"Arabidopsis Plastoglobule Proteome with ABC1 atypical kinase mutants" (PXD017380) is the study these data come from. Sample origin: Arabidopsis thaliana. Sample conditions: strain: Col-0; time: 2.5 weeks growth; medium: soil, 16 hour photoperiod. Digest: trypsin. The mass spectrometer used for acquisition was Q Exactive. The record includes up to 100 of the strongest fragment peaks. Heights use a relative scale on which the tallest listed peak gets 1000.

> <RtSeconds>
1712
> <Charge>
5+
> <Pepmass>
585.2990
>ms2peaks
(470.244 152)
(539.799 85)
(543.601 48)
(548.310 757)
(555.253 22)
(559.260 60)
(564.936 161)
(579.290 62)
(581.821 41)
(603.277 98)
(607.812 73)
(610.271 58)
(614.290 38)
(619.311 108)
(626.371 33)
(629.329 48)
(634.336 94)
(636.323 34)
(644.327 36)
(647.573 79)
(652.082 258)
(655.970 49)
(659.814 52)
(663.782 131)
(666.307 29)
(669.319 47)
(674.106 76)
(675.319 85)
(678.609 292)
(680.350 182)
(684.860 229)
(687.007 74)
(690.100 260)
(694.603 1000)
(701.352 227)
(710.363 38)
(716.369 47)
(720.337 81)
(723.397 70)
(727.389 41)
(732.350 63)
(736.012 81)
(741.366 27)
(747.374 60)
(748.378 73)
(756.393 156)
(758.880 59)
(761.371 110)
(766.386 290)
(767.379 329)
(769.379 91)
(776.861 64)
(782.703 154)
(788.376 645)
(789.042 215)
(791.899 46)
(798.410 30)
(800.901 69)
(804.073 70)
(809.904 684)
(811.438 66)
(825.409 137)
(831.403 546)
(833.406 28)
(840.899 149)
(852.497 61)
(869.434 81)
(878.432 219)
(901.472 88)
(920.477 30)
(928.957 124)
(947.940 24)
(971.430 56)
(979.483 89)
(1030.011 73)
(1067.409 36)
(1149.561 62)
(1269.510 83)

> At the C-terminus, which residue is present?
R, that is, arginine.

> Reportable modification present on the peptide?
Yes. To be listed: oxidation on M8.

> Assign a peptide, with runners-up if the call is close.
FGIIKGTM(ox)TTTHSYTGDQRLLDASHR 0.99

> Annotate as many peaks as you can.
470.244 y4, 539.799 y9-NH3^2+, 548.310 y9^2+, 634.336 y11^2+, 644.327 b12-NH3^2+, 680.350 y6-H2O, 684.860 y12^2+, 687.007 y18^3+, 736.012 y19^3+, 766.386 y13^2+, 769.379 b14-NH3^2+, 800.901 y14-H2O^2+, 809.904 y14^2+, 811.438 y7, 831.403 y22^3+, 869.434 y15-H2O^2+, 878.432 y15^2+, 928.957 y16^2+, 979.483 y17^2+, 1030.011 y18^2+

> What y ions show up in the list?
y4, y7, y9, y11, y12, y13, y14, y15, y16, y17, y18, y19 and y22.

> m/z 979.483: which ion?
Ion: y17^2+. m/z: 979.483. Corresponds to the last 17 residues (TTHSYTGDQRLLDASHR), charge 2+.

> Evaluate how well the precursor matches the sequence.
By calculation the m/z is 585.2964, which means an error of +4.5 ppm.

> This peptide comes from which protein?
Glyceraldehyde-3-phosphate dehydrogenase GAPA1, chloroplastic (GAPA1, P25856), residues 229 to 254 (shared; other genes: 3).